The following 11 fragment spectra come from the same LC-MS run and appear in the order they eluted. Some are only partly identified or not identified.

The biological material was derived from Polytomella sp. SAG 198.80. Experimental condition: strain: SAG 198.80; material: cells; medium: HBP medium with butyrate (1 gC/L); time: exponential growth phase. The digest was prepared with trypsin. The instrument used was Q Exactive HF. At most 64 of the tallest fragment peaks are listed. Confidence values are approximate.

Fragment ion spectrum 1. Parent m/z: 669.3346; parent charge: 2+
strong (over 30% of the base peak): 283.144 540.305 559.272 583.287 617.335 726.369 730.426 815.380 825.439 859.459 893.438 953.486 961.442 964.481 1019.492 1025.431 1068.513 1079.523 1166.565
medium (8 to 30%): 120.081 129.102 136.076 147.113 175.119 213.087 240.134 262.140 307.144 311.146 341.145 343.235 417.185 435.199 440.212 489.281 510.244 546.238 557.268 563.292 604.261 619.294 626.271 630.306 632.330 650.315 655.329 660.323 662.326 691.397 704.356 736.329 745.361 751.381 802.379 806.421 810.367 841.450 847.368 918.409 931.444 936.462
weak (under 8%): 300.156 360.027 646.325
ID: VAFC[+57.0215]EIQADRK picked at isotope +1
Confidence: 0.99
Mods: carbamidomethylation on C4 | Formula: C57H93N17O18S | Calculated monoisotopic mass: 1335.6605 Da | Intensity explained: 27% | Stretches of unproven order: A8-R10
Fragment matches: 120.081 -> immonium F | 129.102 -> y1-18 | 147.113 -> y1 | 489.281 -> y4 | 510.244 -> y8^2 | 617.335 -> y5 | 619.294 -> y10^2 | 660.323 -> p-17^2 | 730.426 -> y6 | 841.450 -> y7-18 | 859.459 -> y7 | 1019.492 -> y8 | 1166.565 -> y9

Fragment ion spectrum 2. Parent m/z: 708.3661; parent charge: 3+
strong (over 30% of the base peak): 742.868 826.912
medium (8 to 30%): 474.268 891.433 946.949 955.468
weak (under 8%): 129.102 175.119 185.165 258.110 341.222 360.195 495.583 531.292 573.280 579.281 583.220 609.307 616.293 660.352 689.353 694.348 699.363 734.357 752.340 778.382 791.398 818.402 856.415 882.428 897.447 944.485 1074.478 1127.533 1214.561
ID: LVQEPAPGVSAC[+57.0215]PREENLR picked at isotope +1
Confidence: 0.99
Mods: carbamidomethylation on C12 | Formula: C89H148N28O30S | Calculated monoisotopic mass: 2121.0637 Da | Intensity explained: 84% | Stretches of unproven order: L1-V2, G8-V9, S10-E15, E16-L18
Fragment matches: 175.119 -> y1 | 185.165 -> a2 | 258.110 -> int. QE | 341.222 -> b3 | 531.292 -> y4 | 616.293 -> y10^2 | 694.348 -> y12^2 | 734.357 -> y13-17^2 | 742.868 -> y13^2 | 778.382 -> y14^2 | 818.402 -> y15-17^2 | 826.912 -> y15^2 | 882.428 -> y16-18^2 | 891.433 -> y16^2 | 946.949 -> y17-17^2 | 955.468 -> y17^2 | 1127.533 -> y9-17 | 1214.561 -> y10-17

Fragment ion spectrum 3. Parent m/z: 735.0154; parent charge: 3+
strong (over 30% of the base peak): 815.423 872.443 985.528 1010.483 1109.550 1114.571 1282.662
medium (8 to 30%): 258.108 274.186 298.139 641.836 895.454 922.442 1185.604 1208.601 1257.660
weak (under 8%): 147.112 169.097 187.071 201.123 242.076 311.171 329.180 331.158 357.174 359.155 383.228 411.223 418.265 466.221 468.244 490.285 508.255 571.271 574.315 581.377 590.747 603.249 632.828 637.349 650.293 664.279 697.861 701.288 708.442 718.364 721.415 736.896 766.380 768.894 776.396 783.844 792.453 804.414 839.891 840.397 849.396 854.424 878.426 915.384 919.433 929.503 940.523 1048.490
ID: DSGVFC[+57.0215]AAHNVDHAGFVGTIK picked at isotope +1
Confidence: 0.90
Mods: carbamidomethylation on C6 | Formula: C96H144N28O30S | Calculated monoisotopic mass: 2201.0324 Da | Intensity explained: 12% | Stretches of unproven order: D1-V4, F5-C6, N10-D12, G15-V17, G18-I20
Fragment matches: 147.112 -> y1 | 201.123 -> y4-17^2 | 242.076 -> b3-18 | 331.158 -> a4 | 359.155 -> b4 | 418.265 -> y4 | 697.861 -> y13^2 | 721.415 -> y7 | 768.894 -> y15^2 | 792.453 -> y8 | 839.891 -> y16-18^2 | 840.397 -> y16-17^2 | 922.442 -> y17^2 | 929.503 -> y9 | 1257.660 -> y12

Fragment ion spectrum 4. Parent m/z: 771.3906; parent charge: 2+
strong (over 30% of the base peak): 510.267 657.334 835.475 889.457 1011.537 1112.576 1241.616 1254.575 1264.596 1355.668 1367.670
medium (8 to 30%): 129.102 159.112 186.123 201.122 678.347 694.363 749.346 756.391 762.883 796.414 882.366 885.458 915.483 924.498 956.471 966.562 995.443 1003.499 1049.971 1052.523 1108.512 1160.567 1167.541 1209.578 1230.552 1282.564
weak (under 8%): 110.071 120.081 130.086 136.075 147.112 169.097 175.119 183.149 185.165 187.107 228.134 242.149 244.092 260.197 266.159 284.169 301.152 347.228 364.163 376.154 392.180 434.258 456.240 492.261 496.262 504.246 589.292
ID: none found

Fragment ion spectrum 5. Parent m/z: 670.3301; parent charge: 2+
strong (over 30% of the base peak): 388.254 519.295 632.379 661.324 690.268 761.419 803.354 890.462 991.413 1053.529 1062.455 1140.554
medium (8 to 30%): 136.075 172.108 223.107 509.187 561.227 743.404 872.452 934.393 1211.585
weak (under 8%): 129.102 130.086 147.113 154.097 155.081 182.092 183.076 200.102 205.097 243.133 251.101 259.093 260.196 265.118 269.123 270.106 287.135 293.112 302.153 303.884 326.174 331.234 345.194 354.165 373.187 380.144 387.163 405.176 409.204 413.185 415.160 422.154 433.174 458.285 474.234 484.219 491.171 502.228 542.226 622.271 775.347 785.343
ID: QASYEEIMGALK
Confidence: 0.75
Close rivals: other (confidence 0.25)
Fragment matches: 129.102 -> y1-18 | 130.086 -> y1-17 | 136.075 -> immonium Y | 147.113 -> y1 | 172.108 -> a2 | 182.092 -> b2-18 | 183.076 -> b2-17 | 200.102 -> b2 | 223.107 -> int. SY-28 | 243.133 -> int. EI | 251.101 -> int. SY | 259.093 -> int. EE | 260.196 -> y2 | 265.118 -> int. YE-28 | 269.123 -> b3-18 | 270.106 -> b3-17 | 287.135 -> b3 | 293.112 -> int. YE | 302.153 -> int. IMG | 331.234 -> y3 | 373.187 -> int. IMGA | 380.144 -> int. SYE | 388.254 -> y4 | 422.154 -> int. YEE | 433.174 -> b4-17 | 509.187 -> int. SYEE | 519.295 -> y5 | 561.227 -> b5-18 | 632.379 -> y6 | 661.324 -> p-18^2 | 690.268 -> b6-18 | 743.404 -> y7-18 | 761.419 -> y7 | 803.354 -> b7-18 | 872.452 -> y8-18 | 890.462 -> y8 | 934.393 -> b8-18 | 991.413 -> b9-18 | 1053.529 -> y9 | 1062.455 -> b10-18 | 1140.554 -> y10 | 1211.585 -> y11

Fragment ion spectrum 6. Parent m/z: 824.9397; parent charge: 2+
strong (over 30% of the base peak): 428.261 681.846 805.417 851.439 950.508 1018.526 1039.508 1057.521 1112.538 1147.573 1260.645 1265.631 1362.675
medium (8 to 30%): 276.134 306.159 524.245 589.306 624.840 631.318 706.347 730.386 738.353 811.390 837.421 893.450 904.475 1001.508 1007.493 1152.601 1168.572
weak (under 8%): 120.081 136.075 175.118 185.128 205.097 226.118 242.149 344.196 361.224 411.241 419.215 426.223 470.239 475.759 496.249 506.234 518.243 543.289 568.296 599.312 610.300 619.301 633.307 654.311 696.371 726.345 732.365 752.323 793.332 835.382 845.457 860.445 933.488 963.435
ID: LATPPGAFYVLPDMR picked at isotope +1
Confidence: 0.90
Mods: none | Formula: C77H118N18O20S | Calculated monoisotopic mass: 1646.8490 Da | Intensity explained: 29% | Stretches of unproven order: L1-A2, G6-F8, P12-D13
Fragment matches: 120.081 -> immonium F | 136.075 -> immonium Y | 175.118 -> y1 | 185.128 -> b2 | 226.118 -> int. PGA | 276.134 -> int. GAF | 306.159 -> y2 | 470.239 -> int. PPGAF | 518.243 -> y4 | 631.318 -> y5 | 681.846 -> y12^2 | 730.386 -> y6 | 732.365 -> y13^2 | 893.450 -> y7 | 1168.572 -> y10 | 1265.631 -> y11 | 1362.675 -> y12

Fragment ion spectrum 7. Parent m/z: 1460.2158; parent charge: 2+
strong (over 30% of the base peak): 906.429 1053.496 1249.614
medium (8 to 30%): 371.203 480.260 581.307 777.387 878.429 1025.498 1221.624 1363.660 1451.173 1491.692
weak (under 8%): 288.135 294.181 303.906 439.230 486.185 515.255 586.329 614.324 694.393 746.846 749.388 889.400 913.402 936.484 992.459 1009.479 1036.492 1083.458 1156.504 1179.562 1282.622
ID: RVDGSVYEFPVNQTFNENQITWFK picked at isotope +1
Confidence: 0.95
Mods: none | Formula: C134H192N34O40 | Calculated monoisotopic mass: 2917.4035 Da | Intensity explained: 82% | Stretches of unproven order: R1-D3, G4-S5, P10-V11, Q13-E17, N18-Q19, F23-K24
Fragment matches: 288.135 -> int. TW | 294.181 -> y2 | 371.203 -> b3 | 439.230 -> int. PVNQ | 480.260 -> y3 | 515.255 -> b5 | 581.307 -> y4 | 586.329 -> a6 | 614.324 -> b6 | 694.393 -> y5 | 749.388 -> a7 | 777.387 -> b7 | 878.429 -> a8 | 889.400 -> b8-17 | 906.429 -> b8 | 936.484 -> y7 | 1025.498 -> a9 | 1053.496 -> b9 | 1221.624 -> a11 | 1249.614 -> b11 | 1363.660 -> b12

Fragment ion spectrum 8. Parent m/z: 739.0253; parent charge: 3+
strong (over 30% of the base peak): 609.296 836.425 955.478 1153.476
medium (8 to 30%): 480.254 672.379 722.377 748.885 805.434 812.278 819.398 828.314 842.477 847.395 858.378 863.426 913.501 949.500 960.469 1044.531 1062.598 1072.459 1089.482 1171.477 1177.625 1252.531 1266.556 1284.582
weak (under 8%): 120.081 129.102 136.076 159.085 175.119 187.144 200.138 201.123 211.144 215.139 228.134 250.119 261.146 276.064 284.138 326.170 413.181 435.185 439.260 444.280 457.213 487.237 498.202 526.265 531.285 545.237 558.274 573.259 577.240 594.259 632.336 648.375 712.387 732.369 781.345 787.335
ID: unassigned

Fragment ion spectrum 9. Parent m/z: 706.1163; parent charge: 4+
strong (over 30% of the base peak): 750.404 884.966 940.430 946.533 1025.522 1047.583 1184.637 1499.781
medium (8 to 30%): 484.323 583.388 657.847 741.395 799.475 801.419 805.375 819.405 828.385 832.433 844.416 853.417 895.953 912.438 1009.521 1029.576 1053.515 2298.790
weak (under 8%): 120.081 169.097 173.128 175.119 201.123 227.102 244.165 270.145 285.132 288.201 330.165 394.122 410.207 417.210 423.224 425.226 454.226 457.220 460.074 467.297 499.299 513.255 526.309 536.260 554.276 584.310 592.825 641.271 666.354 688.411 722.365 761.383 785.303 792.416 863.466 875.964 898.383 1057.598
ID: TSTSLEWLLPATPAFHTFSEVPVLR with a sodium ion in place of a proton (+21.982 Da) (unlocalised)
Confidence: 0.90
Fragment matches: 120.081 -> immonium F | 169.097 -> int. PA | 173.128 -> int. SL-28 | 175.119 -> y1 | 201.123 -> int. SL | 270.145 -> int. PAT | 285.132 -> int. FH | 288.201 -> y2 | 417.210 -> int. TPAF | 457.220 -> int. AFHT | 467.297 -> y4-17 | 484.323 -> y4 | 583.388 -> y5 | 584.310 -> y10-17^2 | 592.825 -> y10^2 | 641.271 -> b6 | 657.847 -> y11-17^2 | 666.354 -> y11^2 | 741.395 -> y13-18^2 | 750.404 -> y13^2 | 792.416 -> y14-17^2 | 799.475 -> y7 | 875.964 -> y16-18^2 | 884.966 -> y16^2 | 912.438 -> a8 | 940.430 -> b8 | 946.533 -> y8 | 1025.522 -> a9 | 1029.576 -> y9-18 | 1047.583 -> y9 | 1053.515 -> b9 | 1184.637 -> y10 | 1499.781 -> y13

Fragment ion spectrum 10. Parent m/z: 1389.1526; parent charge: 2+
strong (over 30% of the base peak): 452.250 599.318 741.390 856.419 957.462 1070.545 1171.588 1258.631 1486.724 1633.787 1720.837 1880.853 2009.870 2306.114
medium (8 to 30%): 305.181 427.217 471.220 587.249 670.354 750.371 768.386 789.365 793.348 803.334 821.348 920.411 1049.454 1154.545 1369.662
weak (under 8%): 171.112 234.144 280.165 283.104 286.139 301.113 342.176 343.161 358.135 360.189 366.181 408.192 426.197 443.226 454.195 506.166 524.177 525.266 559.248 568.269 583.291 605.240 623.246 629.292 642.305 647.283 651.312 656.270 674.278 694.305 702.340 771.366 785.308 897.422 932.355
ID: GLN[+0.9840]GQPTVEC[+57.0215]SFVESTLTDAAFFASK
Confidence: 0.98
Mods: deamidation on N3 and carbamidomethylation on C10 | Formula: C122H185N29O43S | Calculated monoisotopic mass: 2776.2902 Da | Intensity explained: 70% | Stretches of unproven order: G1-L2, T7-V8, V13-E14, S25-K26
Fragment matches: 171.112 -> b2 | 234.144 -> y2 | 286.139 -> b3 | 301.113 -> int. N[+0.9840]GQ | 305.181 -> y3 | 343.161 -> b4 | 366.181 -> int. AFF | 427.217 -> int. PTVE | 443.226 -> a5 | 452.250 -> y4 | 454.195 -> b5-17 | 471.220 -> b5 | 524.177 -> int. EC[+57.0215]SF | 568.269 -> b6 | 587.249 -> int. PTVEC[+57.0215] | 599.318 -> y5 | 651.312 -> b7-18 | 670.354 -> y6 | 674.278 -> int. PTVEC[+57.0215]S | 741.390 -> y7 | 750.371 -> b8-18 | 768.386 -> b8 | 856.419 -> y8 | 897.422 -> b9 | 957.462 -> y9 | 1070.545 -> y10 | 1171.588 -> y11 | 1258.631 -> y12 | 1369.662 -> y13-18 | 1486.724 -> y14 | 1633.787 -> y15 | 1720.837 -> y16 | 1880.853 -> y17

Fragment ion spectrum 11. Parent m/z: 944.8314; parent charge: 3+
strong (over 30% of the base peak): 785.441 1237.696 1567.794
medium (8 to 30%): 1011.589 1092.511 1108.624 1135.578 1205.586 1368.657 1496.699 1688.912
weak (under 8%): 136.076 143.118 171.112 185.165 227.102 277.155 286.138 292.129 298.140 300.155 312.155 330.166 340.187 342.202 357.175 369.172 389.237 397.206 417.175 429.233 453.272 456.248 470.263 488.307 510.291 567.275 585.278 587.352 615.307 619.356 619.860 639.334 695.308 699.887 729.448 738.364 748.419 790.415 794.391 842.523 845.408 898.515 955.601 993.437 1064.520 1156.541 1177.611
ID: GIESVEGVEAVIYQVPEILPAEVLEK + a sodium ion in place of a proton (+21.982 Da) (site open)
Confidence: 0.90
Fragment matches: 136.076 -> immonium Y | 143.118 -> a2 | 171.112 -> b2 | 227.102 -> int. PE | 277.155 -> int. IY | 286.138 -> int. VEG | 292.129 -> int. YQ | 298.140 -> int. PAE | 300.155 -> b3 | 312.155 -> int. IES-18 | 330.166 -> int. IES | 340.187 -> int. PEI | 342.202 -> int. EVL | 369.172 -> b4-18 | 389.237 -> y3 | 397.206 -> int. PAEV | 429.233 -> int. IESV | 488.307 -> y4 | 510.291 -> int. PAEVL | 615.307 -> b6 | 619.356 -> y11^2 | 639.334 -> int. PAEVLE | 785.441 -> y7 | 898.515 -> y8 | 993.437 -> b10 | 1011.589 -> y9 | 1064.520 -> a11 | 1092.511 -> b11 | 1205.586 -> b12 | 1237.696 -> y11 | 1368.657 -> b13 | 1496.699 -> b14